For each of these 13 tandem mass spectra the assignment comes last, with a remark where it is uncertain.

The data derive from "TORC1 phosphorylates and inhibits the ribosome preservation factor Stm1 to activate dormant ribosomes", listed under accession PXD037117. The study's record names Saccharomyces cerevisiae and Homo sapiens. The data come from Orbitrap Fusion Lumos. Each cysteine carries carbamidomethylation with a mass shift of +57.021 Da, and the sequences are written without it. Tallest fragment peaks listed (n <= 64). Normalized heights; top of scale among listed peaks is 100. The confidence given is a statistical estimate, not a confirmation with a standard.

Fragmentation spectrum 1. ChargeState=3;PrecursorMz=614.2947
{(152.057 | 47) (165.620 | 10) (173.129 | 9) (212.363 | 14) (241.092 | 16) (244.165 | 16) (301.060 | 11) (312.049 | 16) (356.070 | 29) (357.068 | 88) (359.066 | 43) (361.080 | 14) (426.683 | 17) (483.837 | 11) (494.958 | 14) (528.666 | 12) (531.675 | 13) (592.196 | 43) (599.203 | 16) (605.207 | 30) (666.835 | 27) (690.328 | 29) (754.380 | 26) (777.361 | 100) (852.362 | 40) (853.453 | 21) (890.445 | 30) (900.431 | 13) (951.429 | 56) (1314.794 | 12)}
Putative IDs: no peptide assigned
Observed mass: 1839.862 Da

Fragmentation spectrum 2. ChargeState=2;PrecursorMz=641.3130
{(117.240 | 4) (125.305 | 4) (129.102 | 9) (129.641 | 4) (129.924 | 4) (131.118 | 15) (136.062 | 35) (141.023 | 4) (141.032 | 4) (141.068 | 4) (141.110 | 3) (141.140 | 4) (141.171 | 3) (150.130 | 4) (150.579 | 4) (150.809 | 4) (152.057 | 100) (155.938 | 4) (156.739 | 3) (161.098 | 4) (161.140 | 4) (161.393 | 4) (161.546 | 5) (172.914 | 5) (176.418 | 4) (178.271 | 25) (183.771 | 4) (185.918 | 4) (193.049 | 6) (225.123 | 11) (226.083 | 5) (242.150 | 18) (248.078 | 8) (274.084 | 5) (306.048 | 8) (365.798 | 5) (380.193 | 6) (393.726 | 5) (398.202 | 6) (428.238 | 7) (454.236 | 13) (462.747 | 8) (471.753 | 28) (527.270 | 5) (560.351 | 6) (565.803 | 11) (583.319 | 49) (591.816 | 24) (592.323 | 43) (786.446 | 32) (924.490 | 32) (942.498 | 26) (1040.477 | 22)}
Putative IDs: none found
Observed mass: 1280.611 Da

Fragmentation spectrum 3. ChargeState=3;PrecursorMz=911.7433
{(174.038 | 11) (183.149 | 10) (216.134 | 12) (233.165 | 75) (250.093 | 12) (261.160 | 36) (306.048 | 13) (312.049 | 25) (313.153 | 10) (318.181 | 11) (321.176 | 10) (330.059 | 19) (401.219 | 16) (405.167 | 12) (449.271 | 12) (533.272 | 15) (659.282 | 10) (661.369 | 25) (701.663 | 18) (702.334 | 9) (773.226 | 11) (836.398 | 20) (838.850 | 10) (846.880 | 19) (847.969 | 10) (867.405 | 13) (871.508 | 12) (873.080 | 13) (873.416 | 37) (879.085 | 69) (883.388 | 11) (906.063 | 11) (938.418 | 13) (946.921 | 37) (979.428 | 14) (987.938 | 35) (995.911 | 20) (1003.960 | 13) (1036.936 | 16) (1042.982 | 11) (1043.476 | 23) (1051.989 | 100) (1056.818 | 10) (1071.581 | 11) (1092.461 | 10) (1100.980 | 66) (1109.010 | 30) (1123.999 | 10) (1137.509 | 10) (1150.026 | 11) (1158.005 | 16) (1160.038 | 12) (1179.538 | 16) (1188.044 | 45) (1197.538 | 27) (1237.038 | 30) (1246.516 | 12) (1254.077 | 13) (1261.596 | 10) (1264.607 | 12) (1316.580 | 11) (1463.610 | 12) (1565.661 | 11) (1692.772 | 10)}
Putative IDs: no peptide assigned
Observed mass: 2732.208 Da

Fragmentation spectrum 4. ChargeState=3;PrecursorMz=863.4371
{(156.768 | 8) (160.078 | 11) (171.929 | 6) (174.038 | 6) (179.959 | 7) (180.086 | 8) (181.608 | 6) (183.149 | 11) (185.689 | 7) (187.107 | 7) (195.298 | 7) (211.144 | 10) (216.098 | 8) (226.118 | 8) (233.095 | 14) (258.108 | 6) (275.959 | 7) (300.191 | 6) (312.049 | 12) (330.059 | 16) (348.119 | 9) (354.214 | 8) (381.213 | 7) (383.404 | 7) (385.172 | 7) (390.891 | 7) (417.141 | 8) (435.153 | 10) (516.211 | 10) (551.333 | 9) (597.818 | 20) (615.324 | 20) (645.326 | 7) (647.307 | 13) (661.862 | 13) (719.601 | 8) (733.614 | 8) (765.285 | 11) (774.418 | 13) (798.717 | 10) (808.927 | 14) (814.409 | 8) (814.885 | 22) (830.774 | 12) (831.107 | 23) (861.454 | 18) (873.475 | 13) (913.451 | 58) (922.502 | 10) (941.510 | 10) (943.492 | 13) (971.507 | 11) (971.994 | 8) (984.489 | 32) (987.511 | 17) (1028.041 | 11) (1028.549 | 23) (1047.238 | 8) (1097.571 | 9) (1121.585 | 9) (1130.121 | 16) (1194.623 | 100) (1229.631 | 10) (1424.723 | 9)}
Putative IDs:
* MTDSVLVKS(ph)PQKPIAPSNPHSFK (confidence 99%)
Modified residues: phosphorylation on S9; Observed mass: 2587.289 Da; Residues the ladder does not order: M1-T2, V7-S9, P10-Q11, P16-N18, P19-H20, S21-K23
Ions assigned: 183.149 -> PI-CO internal; 187.107 -> SV internal; 211.144 -> PI internal; 226.118 -> PQ internal; 233.095 -> b2; 300.191 -> SVL internal; 348.119 -> b3; 354.214 -> PQK internal; 381.213 -> y3; 417.141 -> b4-H2O; 435.153 -> b4; 516.211 -> b5-H2O; 597.818 -> y11 2+; 615.324 -> y5; 647.307 -> b6; 661.862 -> y12 2+; 774.418 -> y14 2+; 808.927 -> y15-H3PO4 2+; 830.774 -> prec-H3PO4 3+; 831.107 -> prec-H3PO4 3+ M+1; 913.451 -> y8; 922.502 -> y17-H3PO4 2+; 943.492 -> b9-H3PO4; 971.507 -> y17 2+; 971.994 -> y17 2+ M+1; 984.489 -> y9; 1028.041 -> y18 2+; 1028.549 -> y18 2+ M+1; 1097.571 -> y10; 1194.623 -> y11

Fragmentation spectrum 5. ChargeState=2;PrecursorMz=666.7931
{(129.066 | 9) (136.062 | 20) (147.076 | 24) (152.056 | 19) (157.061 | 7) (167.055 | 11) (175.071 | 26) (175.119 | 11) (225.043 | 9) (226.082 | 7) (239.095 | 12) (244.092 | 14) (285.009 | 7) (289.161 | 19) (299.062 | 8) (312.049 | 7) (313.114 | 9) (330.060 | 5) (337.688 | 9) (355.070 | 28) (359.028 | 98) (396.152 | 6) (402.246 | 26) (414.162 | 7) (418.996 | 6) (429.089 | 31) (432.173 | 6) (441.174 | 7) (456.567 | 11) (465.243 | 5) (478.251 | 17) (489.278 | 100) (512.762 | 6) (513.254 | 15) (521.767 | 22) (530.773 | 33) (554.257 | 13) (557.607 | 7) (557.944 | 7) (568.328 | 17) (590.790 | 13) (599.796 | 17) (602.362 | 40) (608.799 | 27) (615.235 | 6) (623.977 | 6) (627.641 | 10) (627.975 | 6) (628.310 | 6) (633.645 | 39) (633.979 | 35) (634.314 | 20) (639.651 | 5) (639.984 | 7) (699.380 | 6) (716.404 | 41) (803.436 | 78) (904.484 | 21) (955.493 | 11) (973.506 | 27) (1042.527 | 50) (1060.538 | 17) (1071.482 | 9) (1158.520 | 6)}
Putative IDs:
* SSSS(ph)TSNLSLNR (confidence 95%)
Modified residues: phosphorylation on S4; Observed mass: 1331.572 Da; Residues the ladder does not order: none
Ions assigned: 147.076 -> a2; 157.061 -> b2-H2O; 175.071 -> b2; 175.119 -> y1; 244.092 -> b3-H2O; 289.161 -> y2; 402.246 -> y3; 432.173 -> b5-H3PO4; 489.278 -> y4; 530.773 -> y10-H3PO4 2+; 602.362 -> y5; 699.380 -> y6-NH3; 716.404 -> y6; 803.436 -> y7; 904.484 -> y8; 973.506 -> y9-H3PO4; 1060.538 -> y10-H3PO4; 1071.482 -> y9; 1158.520 -> y10

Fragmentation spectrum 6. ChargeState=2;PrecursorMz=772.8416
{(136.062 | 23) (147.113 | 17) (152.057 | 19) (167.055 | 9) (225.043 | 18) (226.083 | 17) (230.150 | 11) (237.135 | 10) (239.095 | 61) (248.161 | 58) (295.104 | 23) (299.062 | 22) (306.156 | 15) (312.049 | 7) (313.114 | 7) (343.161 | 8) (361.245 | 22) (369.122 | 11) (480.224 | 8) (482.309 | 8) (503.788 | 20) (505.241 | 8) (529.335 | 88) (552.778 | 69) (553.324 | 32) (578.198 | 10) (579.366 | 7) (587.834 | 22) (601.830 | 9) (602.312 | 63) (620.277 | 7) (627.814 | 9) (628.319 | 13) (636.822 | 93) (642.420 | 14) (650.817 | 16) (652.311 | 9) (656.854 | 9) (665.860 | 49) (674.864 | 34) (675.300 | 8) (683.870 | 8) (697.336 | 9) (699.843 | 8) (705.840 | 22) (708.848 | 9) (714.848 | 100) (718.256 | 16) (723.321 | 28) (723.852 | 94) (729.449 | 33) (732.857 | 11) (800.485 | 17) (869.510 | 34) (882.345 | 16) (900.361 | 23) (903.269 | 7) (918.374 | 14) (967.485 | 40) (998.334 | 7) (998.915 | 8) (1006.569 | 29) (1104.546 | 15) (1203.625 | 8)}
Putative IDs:
* S(ph)SSVHS(ph)ASLPALTK (confidence 40%)
* SSS(ph)VHS(ph)ASLPALTK (confidence 35%)
* SS(ph)SVHS(ph)ASLPALTK (confidence 20%)
Observed mass: 1543.669 Da
Ions assigned for the first candidate: 147.113 -> y1; 230.150 -> y2-H2O; 237.135 -> VH internal; 248.161 -> y2; 343.161 -> b4-H3PO4; 361.245 -> y3; 480.224 -> b5-H3PO4; 503.788 -> y10-H3PO4 2+; 529.335 -> y5; 552.778 -> y10 2+; 553.324 -> y11-H3PO4 2+; 578.198 -> b5; 602.312 -> y11 2+; 636.822 -> y12-H2O 2+; 642.420 -> y6; 718.256 -> b7-H3PO4; 723.852 -> prec-H3PO4 2+; 729.449 -> y7; 800.485 -> y8; 869.510 -> y9-H3PO4; 903.269 -> b8; 918.374 -> b9-H3PO4; 967.485 -> y9; 998.334 -> b9-H2O; 1006.569 -> y10-H3PO4; 1104.546 -> y10; 1203.625 -> y11

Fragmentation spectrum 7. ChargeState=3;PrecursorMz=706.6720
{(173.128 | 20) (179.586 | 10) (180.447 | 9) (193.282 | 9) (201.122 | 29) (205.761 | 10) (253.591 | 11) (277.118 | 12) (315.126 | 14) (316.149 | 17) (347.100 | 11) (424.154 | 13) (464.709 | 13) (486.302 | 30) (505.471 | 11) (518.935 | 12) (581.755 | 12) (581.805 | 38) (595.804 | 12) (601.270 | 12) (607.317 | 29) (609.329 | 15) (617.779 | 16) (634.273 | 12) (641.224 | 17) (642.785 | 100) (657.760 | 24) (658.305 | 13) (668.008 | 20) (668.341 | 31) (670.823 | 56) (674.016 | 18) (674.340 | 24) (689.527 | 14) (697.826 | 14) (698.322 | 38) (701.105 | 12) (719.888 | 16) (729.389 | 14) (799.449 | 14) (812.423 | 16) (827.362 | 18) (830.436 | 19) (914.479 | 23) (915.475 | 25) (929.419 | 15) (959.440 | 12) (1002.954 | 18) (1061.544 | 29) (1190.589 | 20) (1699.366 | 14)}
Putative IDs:
* LSDIKLEDFETSSS(ph)PNKK (confidence 80%)
* LSDIKLEDFETSS(ph)SPNKK (confidence 10%)
* LSDIKLEDFETS(ph)SSPNKK (confidence 5%)
Observed mass: 2116.994 Da
Ions assigned for the first candidate: 173.128 -> a2; 201.122 -> b2; 316.149 -> b3; 464.709 -> y8 2+; 486.302 -> y4; 595.804 -> b10 2+; 674.016 -> prec-H3PO4 3+; 674.340 -> prec-H3PO4 3+ M+1; 729.389 -> y7-H3PO4; 799.449 -> b7; 827.362 -> y7; 830.436 -> y8-H3PO4; 914.479 -> b8; 915.475 -> b8 M+1; 959.440 -> y16 2+; 1002.954 -> y17 2+; 1061.544 -> b9; 1190.589 -> b10

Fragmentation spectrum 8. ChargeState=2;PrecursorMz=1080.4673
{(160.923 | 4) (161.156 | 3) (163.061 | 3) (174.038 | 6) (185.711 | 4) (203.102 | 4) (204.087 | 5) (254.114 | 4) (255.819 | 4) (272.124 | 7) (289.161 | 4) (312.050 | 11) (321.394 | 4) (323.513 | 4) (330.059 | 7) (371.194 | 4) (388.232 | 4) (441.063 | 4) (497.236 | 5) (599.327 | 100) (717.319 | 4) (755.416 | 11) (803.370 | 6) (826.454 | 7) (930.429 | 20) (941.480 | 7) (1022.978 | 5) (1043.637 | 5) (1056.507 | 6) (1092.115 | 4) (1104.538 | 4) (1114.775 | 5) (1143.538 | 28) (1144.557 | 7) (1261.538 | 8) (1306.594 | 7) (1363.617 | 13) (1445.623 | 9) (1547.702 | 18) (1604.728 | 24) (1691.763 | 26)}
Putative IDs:
* TTS(ph)VSGPSGYSDDAGVPNVNR (confidence 95%)
Modified residues: phosphorylation on S3; Observed mass: 2158.920 Da; Residues the ladder does not order: S3-V4, P7-S8, G15-V16, P17-N18, N20-R21
Ions assigned: 203.102 -> b2; 272.124 -> b3-H3PO4; 289.161 -> y2; 371.194 -> b4-H3PO4; 388.232 -> y3; 599.327 -> y5; 717.319 -> y14-NH3 2+; 755.416 -> y7; 826.454 -> y8; 930.429 -> y19-H3PO4 2+; 941.480 -> y9; 1056.507 -> y10; 1143.538 -> y11; 1144.557 -> y11 M+1; 1306.594 -> y12; 1363.617 -> y13; 1547.702 -> y15; 1604.728 -> y16; 1691.763 -> y17

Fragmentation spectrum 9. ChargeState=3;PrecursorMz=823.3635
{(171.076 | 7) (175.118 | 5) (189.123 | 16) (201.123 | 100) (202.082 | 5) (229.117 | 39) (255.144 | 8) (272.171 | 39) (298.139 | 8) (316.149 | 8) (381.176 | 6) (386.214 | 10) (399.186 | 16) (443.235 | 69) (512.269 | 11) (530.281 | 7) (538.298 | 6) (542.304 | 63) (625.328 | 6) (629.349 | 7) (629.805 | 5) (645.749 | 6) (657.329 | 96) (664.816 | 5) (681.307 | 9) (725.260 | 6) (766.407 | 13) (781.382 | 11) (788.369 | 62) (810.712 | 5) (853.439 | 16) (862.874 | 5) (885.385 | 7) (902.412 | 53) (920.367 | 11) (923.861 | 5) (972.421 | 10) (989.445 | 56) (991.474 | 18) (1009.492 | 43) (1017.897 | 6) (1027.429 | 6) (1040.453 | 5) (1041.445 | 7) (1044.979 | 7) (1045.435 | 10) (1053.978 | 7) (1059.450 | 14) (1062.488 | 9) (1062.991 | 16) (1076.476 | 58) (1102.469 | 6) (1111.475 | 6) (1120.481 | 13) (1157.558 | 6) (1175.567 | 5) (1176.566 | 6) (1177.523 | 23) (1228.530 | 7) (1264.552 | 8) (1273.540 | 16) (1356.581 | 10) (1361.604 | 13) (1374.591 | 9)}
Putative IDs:
* DLSTLVHSSS(ph)PSTSSNMDVGNPR (confidence 70%)
* DLSTLVHSS(ph)SPSTSSNMDVGNPR (confidence 25%)
Observed mass: 2467.069 Da
Ions assigned for the first candidate: 175.118 -> y1; 201.123 -> a2; 202.082 -> SN internal; 229.117 -> b2; 255.144 -> y2-NH3; 272.171 -> y2; 298.139 -> b3-H2O; 316.149 -> b3; 386.214 -> y3; 399.186 -> b4-H2O; 443.235 -> y4; 512.269 -> b5-H2O; 530.281 -> b5; 542.304 -> y5; 629.349 -> b6; 657.329 -> y6; 681.307 -> y13 2+; 766.407 -> b7; 788.369 -> y7; 853.439 -> b8; 885.385 -> y8-NH3; 902.412 -> y8; 920.367 -> y17 2+; 972.421 -> y9-NH3; 989.445 -> y9; 1009.492 -> b10-H3PO4; 1059.450 -> y10-NH3; 1076.476 -> y10; 1111.475 -> y21-H2O 2+; 1120.481 -> y21 2+; 1177.523 -> y11; 1264.552 -> y12; 1273.540 -> b12-H2O; 1361.604 -> y13; 1374.591 -> b13-H2O

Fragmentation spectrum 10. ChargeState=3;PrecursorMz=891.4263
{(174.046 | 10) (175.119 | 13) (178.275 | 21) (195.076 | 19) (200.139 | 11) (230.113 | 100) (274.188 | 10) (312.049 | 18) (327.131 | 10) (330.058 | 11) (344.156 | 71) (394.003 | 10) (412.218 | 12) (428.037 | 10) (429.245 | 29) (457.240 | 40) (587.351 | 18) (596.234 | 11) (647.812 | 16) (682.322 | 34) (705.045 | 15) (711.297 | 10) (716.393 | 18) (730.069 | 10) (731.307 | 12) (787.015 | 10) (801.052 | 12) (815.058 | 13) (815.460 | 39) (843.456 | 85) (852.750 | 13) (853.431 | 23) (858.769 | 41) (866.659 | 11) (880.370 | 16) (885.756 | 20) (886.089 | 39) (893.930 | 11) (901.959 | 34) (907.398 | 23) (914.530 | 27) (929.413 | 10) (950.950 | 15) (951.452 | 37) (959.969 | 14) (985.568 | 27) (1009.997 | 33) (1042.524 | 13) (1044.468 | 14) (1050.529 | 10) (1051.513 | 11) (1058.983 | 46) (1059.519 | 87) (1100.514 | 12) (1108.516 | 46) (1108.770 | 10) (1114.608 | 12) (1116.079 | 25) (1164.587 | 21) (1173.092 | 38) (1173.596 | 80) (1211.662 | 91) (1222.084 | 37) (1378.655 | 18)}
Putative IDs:
* TQNIVTDNRHDS(ph)PEAVVEIIGER (confidence 99%)
Modified residues: phosphorylation on S12; Observed mass: 2671.257 Da; Residues the ladder does not order: T1-Q2, T6-D7, H10-D11, I19-E22
Ions assigned: 175.119 -> y1; 230.113 -> b2; 327.131 -> b3-NH3; 344.156 -> b3; 429.245 -> a4; 457.240 -> b4; 587.351 -> y5; 647.812 -> b11 2+; 682.322 -> b12-H3PO4 2+; 716.393 -> y6; 731.307 -> b12 2+; 815.058 -> y21 3+; 815.460 -> y7; 858.769 -> prec-H3PO4 3+; 885.756 -> prec-NH3 3+; 886.089 -> prec-NH3 3+ M+1; 893.930 -> y15 2+; 901.959 -> y16-H3PO4 2+; 914.530 -> y8; 929.413 -> b16 2+; 950.950 -> y16 2+; 985.568 -> y9; 1009.997 -> y18-H3PO4 2+; 1042.524 -> b9; 1058.983 -> y18 2+; 1108.516 -> y19 2+; 1114.608 -> y10; 1116.079 -> y20-H3PO4 2+; 1173.092 -> y21-H3PO4 2+; 1173.596 -> y21-H3PO4 2+ M+1; 1211.662 -> y11; 1222.084 -> y21 2+; 1378.655 -> y12

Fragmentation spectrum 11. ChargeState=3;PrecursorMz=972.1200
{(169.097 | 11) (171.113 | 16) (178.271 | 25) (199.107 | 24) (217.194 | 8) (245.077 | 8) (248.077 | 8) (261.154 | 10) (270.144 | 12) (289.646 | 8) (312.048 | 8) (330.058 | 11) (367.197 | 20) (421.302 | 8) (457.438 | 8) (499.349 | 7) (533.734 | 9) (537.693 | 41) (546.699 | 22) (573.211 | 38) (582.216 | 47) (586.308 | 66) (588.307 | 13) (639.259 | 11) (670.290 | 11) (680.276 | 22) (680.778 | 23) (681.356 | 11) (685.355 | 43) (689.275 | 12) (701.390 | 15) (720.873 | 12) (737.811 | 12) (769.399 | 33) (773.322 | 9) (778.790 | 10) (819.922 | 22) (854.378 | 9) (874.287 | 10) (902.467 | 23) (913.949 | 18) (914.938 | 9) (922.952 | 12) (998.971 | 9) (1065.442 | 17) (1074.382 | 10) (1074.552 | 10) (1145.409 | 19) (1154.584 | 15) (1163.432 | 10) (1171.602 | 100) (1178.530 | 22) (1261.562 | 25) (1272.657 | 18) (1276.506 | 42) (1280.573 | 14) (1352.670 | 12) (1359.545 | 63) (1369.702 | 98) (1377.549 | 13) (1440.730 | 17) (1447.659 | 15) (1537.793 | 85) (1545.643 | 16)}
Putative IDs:
* FS(ph)HHSNSNTAITPAPTPTASNINNVNK (confidence 50%)
* FSHHS(ph)NSNTAITPAPTPTASNINNVNK (confidence 30%)
* FSHHSNS(ph)NTAITPAPTPTASNINNVNK (confidence 20%)
Observed mass: 2913.338 Da
Ions assigned for the first candidate: 169.097 -> PA internal; 171.113 -> TP-CO internal; 199.107 -> TP internal; 261.154 -> y2; 270.144 -> TPA internal; 367.197 -> TPAP internal; 537.693 -> b9-H2O 2+; 546.699 -> b9 2+; 573.211 -> b10-H2O 2+; 582.216 -> b10 2+; 586.308 -> y11 2+; 588.307 -> y5; 680.276 -> b12-H2O 2+; 680.778 -> b12-H2O 2+ M+1; 685.355 -> y13 2+; 689.275 -> b12 2+; 701.390 -> y6; 720.873 -> y14 2+; 737.811 -> b13 2+; 769.399 -> y15 2+; 773.322 -> b14 2+; 819.922 -> y16 2+; 902.467 -> y8; 1065.442 -> b10-H3PO4; 1074.382 -> b9-H2O; 1074.552 -> y10; 1145.409 -> b10-H2O; 1154.584 -> y11-NH3; 1163.432 -> b10; 1171.602 -> y11; 1178.530 -> b11-H3PO4; 1272.657 -> y12; 1276.506 -> b11; 1352.670 -> y13-NH3; 1359.545 -> b12-H2O; 1369.702 -> y13; 1377.549 -> b12; 1440.730 -> y14; 1447.659 -> b14-H3PO4; 1537.793 -> y15; 1545.643 -> b14

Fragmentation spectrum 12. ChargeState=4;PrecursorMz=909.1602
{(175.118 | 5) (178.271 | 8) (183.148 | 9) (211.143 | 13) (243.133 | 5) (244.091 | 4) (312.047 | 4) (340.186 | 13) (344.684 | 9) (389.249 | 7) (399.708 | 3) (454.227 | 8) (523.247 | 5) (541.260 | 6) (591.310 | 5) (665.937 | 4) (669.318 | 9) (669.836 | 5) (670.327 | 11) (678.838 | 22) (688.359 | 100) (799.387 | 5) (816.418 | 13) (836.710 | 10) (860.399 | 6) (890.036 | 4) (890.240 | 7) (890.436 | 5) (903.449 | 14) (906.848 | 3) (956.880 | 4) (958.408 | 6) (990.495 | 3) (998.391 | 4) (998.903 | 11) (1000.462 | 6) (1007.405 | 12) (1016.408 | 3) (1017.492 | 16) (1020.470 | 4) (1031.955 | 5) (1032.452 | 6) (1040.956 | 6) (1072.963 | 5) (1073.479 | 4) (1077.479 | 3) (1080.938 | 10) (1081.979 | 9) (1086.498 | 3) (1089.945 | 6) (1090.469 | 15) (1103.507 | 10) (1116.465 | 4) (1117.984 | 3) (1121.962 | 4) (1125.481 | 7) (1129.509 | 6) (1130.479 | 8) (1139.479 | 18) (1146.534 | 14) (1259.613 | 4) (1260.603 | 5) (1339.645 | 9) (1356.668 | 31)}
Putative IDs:
* ENAEYERKT(ph)PGDEETTTFVPLENSQPSDTIR (confidence 55%)
* ENAEYERKTPGDEET(ph)TTFVPLENSQPSDTIR (confidence 20%)
* ENAEYERKTPGDEETT(ph)TFVPLENSQPSDTIR (confidence 15%)
* ENAEYERKTPGDEETTT(ph)FVPLENSQPSDTIR (confidence 5%)
Observed mass: 3632.612 Da
Ions assigned for the first candidate: 175.118 -> y1; 183.148 -> PL-CO internal; 211.143 -> PL internal; 243.133 -> LE internal; 244.091 -> b2; 340.186 -> PLE internal; 344.684 -> y6 2+; 389.249 -> y3; 399.708 -> y7-H2O 2+; 454.227 -> PLEN internal; 541.260 -> PLENS internal; 591.310 -> y5; 669.318 -> PLENSQ internal; 669.836 -> y12-H2O 2+; 678.838 -> y12 2+; 688.359 -> y6; 799.387 -> y7-NH3; 816.418 -> y7; 903.449 -> y8; 906.848 -> b15-NH3 2+; 956.880 -> b16-H2O 2+; 1000.462 -> y9-NH3; 1007.405 -> b17-H2O 2+; 1016.408 -> b17 2+; 1017.492 -> y9; 1020.470 -> b8; 1040.956 -> b18-H3PO4 2+; 1080.938 -> b18-H2O 2+; 1089.945 -> b18 2+; 1103.507 -> b9-H3PO4; 1129.509 -> y10-NH3; 1130.479 -> b19-H2O 2+; 1139.479 -> b19 2+; 1146.534 -> y10; 1259.613 -> y11; 1260.603 -> y11 M+1; 1339.645 -> y12-NH3; 1356.668 -> y12

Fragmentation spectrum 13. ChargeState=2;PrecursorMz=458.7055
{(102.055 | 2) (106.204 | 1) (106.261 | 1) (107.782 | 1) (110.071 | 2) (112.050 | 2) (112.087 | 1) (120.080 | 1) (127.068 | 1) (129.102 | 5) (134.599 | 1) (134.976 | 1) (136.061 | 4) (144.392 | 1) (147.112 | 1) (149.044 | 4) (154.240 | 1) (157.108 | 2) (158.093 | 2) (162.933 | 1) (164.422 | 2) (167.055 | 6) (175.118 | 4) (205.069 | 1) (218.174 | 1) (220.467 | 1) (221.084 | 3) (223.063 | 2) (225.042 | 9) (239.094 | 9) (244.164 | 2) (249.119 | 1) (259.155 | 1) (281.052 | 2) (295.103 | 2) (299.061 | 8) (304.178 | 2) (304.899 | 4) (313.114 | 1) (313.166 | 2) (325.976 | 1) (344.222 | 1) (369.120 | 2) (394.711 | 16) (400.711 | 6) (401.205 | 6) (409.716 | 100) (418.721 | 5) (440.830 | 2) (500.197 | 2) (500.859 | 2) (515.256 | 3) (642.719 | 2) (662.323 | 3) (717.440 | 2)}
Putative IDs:
* RFPSS(ph)SR (confidence 35%)
* RFPSSS(ph)R (confidence 30%)
* RFPS(ph)SSR (confidence 30%)
Observed mass: 915.396 Da
Ions assigned for the first candidate: 112.087 -> immonium R-NH3; 120.080 -> immonium F; 157.108 -> y1-H2O; 158.093 -> y1-NH3; 175.118 -> y1; 304.178 -> b2; 409.716 -> prec-H3PO4 2+; 515.256 -> y5-H3PO4; 662.323 -> y6-H3PO4